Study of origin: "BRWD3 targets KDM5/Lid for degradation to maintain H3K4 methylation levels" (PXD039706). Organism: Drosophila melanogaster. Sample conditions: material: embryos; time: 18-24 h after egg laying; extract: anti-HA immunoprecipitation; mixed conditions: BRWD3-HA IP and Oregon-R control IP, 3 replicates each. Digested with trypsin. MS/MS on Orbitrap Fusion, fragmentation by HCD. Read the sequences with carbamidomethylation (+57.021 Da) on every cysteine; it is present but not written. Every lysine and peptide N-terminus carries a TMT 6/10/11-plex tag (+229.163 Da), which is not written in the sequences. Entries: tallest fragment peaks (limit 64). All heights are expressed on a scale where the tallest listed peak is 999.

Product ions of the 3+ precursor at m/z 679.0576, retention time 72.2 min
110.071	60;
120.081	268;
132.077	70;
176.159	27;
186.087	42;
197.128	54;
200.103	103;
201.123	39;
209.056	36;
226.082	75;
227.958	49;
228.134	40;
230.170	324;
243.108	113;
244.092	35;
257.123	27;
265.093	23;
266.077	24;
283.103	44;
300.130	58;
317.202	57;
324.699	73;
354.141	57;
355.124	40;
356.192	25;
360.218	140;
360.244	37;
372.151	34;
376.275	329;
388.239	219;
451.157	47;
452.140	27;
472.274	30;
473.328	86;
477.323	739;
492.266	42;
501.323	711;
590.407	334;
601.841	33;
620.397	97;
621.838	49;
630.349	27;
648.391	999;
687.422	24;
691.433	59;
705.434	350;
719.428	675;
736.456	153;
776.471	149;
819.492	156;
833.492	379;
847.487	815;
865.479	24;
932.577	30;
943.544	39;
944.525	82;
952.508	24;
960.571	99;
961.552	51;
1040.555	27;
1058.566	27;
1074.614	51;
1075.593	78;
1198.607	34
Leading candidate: SALFAQINQGADITK 99%
PTMs: only the fixed ones | Formula: C85[13C]8H153N21[15N]2O27 | Theoretical neutral mass: 2034.1515 Da | Precursor error: -0.3 ppm | Cleavages seen: 14 of 14 | Protein: Adenylyl cyclase-associated protein (capt, Q9VPX6) | Neutral mass: 2034.151 Da | Residues whose order the peaks leave open: none
Identified fragments: 120.081 imm F, 186.087 int QG, 200.103 int AQ, 228.134 int IN, 230.170 intact tag, 243.108 int NQ, 244.092 int GAD, 257.123 int QGA, 300.130 int NQG, 317.202 b1, 356.192 int QIN, 360.244 a2, 372.151 int QGAD, 376.275 y1, 388.239 b2, 472.274 y7-H2O++, 473.328 a3, 477.323 y2, 501.323 b3, 590.407 y3, 620.397 a4, 648.391 b4, 687.422 y4-H2O, 691.433 a5, 705.434 y4, 719.428 b5, 776.471 y5, 819.492 a6, 833.492 y6, 847.487 b6, 932.577 a7, 943.544 b7-NH3, 944.525 y7-NH3, 960.571 b7, 961.552 y7, 1058.566 y8-NH3, 1074.614 b8, 1075.593 y8